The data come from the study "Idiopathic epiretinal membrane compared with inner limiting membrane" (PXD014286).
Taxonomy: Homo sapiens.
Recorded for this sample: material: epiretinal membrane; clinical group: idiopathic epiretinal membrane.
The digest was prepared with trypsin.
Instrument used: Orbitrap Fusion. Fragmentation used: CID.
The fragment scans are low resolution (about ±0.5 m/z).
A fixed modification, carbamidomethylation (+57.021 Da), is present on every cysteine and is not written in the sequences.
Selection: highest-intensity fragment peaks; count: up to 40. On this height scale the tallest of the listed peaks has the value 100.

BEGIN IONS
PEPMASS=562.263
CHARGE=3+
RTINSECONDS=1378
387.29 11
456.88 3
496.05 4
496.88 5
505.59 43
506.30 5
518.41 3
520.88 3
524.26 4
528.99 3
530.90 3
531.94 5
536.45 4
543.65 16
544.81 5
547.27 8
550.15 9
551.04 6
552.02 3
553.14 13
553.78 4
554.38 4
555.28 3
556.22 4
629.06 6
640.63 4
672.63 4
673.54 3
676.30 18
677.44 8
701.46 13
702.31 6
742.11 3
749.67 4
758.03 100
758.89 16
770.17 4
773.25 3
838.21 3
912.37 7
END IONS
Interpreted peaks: y8+ (773.25) | b8+ (758.03) | b10+ +PG (912.37) | b8+ M+1 (758.89)
Top candidate: GARGDPGFPGAQGEPGSQ
Match confidence: 65%
Close rivals: nothing close
Observed mass: 1683.767 Da